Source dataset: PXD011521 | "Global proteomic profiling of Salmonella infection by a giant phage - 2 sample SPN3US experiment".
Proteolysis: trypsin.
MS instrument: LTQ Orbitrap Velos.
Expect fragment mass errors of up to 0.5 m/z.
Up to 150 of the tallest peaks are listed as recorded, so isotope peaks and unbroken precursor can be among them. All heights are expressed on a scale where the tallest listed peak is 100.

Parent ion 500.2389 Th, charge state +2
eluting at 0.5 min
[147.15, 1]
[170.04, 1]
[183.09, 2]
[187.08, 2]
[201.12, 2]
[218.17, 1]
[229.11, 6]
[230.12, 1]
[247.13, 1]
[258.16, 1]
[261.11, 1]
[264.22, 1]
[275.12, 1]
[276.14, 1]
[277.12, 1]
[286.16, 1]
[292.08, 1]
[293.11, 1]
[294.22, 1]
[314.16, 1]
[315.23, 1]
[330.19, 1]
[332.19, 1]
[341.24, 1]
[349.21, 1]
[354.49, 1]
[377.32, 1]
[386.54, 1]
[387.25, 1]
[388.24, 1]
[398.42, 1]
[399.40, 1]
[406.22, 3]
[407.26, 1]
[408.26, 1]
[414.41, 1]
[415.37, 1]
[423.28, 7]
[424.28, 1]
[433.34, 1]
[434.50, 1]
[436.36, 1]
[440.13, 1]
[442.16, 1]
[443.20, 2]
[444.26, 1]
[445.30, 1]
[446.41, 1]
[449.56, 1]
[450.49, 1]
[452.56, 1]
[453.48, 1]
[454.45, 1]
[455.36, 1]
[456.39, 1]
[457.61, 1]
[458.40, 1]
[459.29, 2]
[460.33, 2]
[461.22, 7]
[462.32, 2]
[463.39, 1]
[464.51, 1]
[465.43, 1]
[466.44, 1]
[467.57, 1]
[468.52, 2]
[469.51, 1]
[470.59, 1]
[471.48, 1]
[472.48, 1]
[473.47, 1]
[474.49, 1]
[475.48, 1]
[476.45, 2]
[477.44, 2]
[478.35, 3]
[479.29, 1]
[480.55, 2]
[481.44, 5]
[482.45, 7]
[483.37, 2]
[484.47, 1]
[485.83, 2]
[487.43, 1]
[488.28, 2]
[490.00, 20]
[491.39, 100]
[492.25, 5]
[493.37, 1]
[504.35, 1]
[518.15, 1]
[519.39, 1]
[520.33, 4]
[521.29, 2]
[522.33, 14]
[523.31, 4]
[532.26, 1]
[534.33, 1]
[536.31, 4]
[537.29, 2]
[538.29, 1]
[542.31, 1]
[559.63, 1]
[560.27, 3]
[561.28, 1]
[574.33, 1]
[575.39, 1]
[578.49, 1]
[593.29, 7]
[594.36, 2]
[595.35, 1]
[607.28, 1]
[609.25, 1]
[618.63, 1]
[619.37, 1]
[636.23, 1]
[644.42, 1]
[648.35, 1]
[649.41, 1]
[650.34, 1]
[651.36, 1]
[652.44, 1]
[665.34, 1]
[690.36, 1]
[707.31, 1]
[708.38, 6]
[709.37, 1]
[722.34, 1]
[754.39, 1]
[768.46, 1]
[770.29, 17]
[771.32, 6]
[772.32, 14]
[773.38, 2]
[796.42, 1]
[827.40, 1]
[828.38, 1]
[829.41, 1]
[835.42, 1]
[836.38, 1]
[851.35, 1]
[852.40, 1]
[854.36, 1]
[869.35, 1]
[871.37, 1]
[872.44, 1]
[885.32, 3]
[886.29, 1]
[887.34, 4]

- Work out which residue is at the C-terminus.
  Lysine (K).

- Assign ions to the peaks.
  423.28 = y3 +FEK; 522.33 = y4 +V; 708.38 = y6 +GE; 478.35 = b4; 406.22 = y3-NH3; 461.22 = b4-NH3; 560.27 = b5-NH3; 491.39 = p-H2O++; 407.26 = y3-NH3 M+1; 424.28 = y3 M+1; 462.32 = b4-NH3 M+1; 479.29 = b4 M+1; 523.31 = y4 M+1; 561.28 = b5-NH3 M+1; 709.37 = y6 M+1

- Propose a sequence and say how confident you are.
  QYGEVFEK
Assignment confidence: 95%
Other candidates: none close

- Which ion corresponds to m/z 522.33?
  m/z: 522.33 | Ion: y4 | Description: the last 4 residues (VFEK), charge 1+